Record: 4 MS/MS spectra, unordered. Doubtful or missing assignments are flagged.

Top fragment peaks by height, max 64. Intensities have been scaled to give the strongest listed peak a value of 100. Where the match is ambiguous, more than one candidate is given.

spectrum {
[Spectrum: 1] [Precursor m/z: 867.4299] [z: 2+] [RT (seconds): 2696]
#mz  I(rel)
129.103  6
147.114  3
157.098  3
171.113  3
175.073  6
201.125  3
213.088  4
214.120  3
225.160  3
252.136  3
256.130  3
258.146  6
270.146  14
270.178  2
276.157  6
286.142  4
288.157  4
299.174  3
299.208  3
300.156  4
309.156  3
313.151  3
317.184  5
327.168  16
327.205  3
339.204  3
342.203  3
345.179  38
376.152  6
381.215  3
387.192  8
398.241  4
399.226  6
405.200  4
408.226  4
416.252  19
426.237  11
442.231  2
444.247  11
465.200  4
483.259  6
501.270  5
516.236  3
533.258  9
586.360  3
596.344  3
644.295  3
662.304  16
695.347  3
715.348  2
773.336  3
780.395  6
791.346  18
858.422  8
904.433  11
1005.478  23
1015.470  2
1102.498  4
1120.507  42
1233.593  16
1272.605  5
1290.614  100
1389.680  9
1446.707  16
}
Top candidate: SSLGVGLDTLEEQEEK (99%)
PTMs: none
Formula: C72H120N18O31
Explained intensity: 87%
Cleavages seen: 14 of 15
Protein's organism: Homo sapiens
Assigned peaks: y11 1290.61; y9 1120.51; b4 345.18; y8 1005.48; a5 416.25; y6 791.35; y10 1233.59; y13 1446.71; y5 662.30; b4-H2O 327.17; b3-H2O 270.15; y7 904.43; b5-H2O 426.24; b5 444.25; y4 533.26; y12 1389.68; precursor-H2O++ 858.42; y3-H2O 387.19; y14++ 780.40; y2 276.16; b6-H2O 483.26; y2-H2O 258.15; y1-H2O 129.10; b2 175.07; b6 501.27; y11-H2O 1272.61; a4 317.18; b3 288.16; y9-H2O 1102.50; y3 405.20; internal GLD 286.14; y6-H2O 773.34; internal GVG 214.12; y12++ 695.35; y4-NH3 516.24; internal GV 157.10; b7-H2O 596.34; internal LGVG 327.21; y5-H2O 644.30; y1 147.11; internal SL 201.13; internal LG 171.11; y13-NH3++ 715.35

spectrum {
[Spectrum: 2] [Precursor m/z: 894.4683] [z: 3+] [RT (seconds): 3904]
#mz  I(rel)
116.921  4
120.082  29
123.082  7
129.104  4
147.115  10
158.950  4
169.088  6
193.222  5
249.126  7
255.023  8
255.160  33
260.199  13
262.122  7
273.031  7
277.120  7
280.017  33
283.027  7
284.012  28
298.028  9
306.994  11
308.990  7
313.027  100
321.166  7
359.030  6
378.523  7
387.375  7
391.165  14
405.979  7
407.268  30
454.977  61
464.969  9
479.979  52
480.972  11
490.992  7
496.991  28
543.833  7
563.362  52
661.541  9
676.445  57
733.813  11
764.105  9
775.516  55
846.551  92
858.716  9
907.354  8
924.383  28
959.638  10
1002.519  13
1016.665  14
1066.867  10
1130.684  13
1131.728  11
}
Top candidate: VRFEN[Deamidated]FEDAALEENGLAVIGVFLK (45%) or VRFENFEDAALEEN[Deamidated]GLAVIGVFLK (40%)
The site of the modification is ambiguous.
Protein's organism: Homo sapiens
Assigned peaks, assuming the first: y8 846.55; y6 676.45; y7 775.52; y5 563.36; y3 407.27; imm F 120.08; y10 1016.67; y2 260.20; y9 959.64; y1 147.12; y1-H2O 129.10

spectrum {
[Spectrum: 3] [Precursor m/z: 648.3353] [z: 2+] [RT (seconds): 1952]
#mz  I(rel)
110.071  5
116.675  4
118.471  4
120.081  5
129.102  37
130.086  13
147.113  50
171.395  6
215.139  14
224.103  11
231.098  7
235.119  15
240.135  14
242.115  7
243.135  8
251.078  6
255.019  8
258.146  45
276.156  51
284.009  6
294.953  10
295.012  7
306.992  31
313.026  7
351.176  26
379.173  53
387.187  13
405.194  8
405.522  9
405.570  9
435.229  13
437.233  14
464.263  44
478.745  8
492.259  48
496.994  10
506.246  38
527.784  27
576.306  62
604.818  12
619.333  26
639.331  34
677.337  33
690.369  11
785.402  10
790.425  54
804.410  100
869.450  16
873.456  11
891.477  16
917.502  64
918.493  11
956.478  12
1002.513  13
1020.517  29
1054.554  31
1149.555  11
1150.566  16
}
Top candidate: SGPHINAITEEK (99%)
PTMs: none
Formula: C55H90N16O20
Explained intensity: 82%
Cleavages seen: 11 of 11
Protein's organism: Homo sapiens
Assigned peaks: y7 804.41; y8 917.50; y10++ 576.31; b8 790.43; b4 379.17; y2 276.16; y1 147.11; b5 492.26; y2-H2O 258.15; a5 464.26; y4 506.25; y1-H2O 129.10; precursor-H2O++ 639.33; b7 677.34; y9 1054.55; b10 1020.52; y9++ 527.78; a4 351.18; y5 619.33; b9 891.48; internal PH 235.12; b9-H2O++ 437.23; internal IT 215.14; y3-H2O 387.19; y1-NH3 130.09; b10-H2O 1002.51; y11++ 604.82; y6 690.37; b9-H2O 873.46; b11 1149.56; b3-H2O 224.10; y3 405.19; b3 242.12; internal TE 231.10; imm H 110.07

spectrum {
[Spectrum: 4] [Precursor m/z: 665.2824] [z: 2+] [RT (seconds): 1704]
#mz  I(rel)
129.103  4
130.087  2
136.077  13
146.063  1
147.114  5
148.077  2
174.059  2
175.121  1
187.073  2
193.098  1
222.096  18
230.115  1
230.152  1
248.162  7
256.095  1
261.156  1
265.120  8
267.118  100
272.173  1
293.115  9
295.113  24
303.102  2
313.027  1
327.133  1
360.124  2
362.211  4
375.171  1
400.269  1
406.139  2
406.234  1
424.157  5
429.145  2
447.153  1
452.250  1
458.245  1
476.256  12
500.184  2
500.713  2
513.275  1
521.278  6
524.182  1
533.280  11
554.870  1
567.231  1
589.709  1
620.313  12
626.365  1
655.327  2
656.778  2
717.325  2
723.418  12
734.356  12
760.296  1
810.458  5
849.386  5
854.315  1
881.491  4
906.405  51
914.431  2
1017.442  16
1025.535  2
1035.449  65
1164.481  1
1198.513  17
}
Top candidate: MYEGDNSGPMTK (99%)
PTMs: none
Formula: C54H84N14O21S2
Explained intensity: 80%
Cleavages seen: 10 of 11
Protein's organism: Homo sapiens
Assigned peaks: a2 267.12; y10 1035.45; y9 906.41; b2 295.11; y11 1198.51; y10-H2O 1017.44; imm Y 136.08; y6 620.31; y4 476.26; y7 734.36; y5 533.28; internal YE 293.12; internal YE-CO 265.12; y2 248.16; b3 424.16; y8 849.39; y1 147.11; y1-H2O 129.10; y7-NH3 717.33; internal EG 187.07; y1-NH3 130.09; y4-H2O 458.25; y2-H2O 230.15

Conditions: Sample origin: Homo sapiens. Fragmented using HCD.